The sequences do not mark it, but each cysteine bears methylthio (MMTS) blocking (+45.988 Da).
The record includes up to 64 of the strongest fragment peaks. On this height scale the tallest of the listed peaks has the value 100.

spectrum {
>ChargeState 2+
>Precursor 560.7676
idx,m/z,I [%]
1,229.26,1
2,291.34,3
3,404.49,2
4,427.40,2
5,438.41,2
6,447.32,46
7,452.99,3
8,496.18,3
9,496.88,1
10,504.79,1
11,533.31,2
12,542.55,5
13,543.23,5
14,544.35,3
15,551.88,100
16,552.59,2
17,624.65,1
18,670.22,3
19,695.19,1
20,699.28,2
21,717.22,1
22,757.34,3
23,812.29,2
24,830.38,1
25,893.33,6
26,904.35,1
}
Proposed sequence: ESFSHEISGK [99%]
Mods: none
Calculated monoisotopic mass: 1119.5197 Da
Mass error: +0.9 ppm
Matched intensity: 60%
Measured neutral mass: 1119.521 Da
Interpreted peaks: 551.88 (parent-H2O²⁺), 452.99 (y8²⁺), 496.18 (y9²⁺), 757.34 (y7), 291.34 (y3), 670.22 (y6), 533.31 (y5), 699.28 (b6-H2O), 717.22 (b6), 830.38 (b7)

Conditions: The sample material stems from Bemisia tabaci. Experimental condition: material: whole adult insects; medium: cotton seedlings. Protease: trypsin. Source instrument: LTQ Orbitrap Velos. The fragment scans are low resolution (about ±0.5 m/z).